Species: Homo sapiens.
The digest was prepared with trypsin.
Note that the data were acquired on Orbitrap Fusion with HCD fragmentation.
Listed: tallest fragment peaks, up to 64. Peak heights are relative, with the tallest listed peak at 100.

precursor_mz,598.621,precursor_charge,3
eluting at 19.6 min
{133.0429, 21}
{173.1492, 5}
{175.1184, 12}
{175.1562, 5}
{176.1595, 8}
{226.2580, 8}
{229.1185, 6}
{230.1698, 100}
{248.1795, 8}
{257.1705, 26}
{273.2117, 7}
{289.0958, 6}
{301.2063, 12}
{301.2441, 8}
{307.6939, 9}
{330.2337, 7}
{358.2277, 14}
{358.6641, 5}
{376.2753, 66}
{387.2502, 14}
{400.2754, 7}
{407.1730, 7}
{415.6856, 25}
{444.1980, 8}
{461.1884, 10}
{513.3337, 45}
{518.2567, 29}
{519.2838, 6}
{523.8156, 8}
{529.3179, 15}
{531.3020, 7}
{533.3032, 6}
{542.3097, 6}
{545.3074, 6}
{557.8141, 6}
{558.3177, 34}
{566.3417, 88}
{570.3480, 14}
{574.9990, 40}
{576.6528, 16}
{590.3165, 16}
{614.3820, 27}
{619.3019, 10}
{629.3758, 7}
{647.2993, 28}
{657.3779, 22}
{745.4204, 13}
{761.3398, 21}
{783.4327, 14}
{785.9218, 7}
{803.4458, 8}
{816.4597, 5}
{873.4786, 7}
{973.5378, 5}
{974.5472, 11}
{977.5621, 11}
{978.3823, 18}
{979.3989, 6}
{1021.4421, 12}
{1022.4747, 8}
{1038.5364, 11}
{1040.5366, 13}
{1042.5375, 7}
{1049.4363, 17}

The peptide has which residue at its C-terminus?
It is lysine (K).

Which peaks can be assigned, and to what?
376.2753  y1
513.3337  y2
257.1705  y2++
614.3820  y3
307.6939  y3++
745.4204  y4
816.4597  y5
873.4786  y6
358.2277  b2
518.2567  b3
647.2993  b4
761.3398  b5
1049.4363  b8
330.2337  a2
619.3019  a4
1021.4421  a8
289.0958  C[+57.0215]GA internal
133.0429  imm C(cam)
230.1698  cleaved tag

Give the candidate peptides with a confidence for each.
[+229.1629]-GAC[+57.0215]ENC[+57.0215]GAMTHK[+229.1629]
ID confidence: confident, 99%

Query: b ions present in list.
b2, b3, b4, b5 and b8.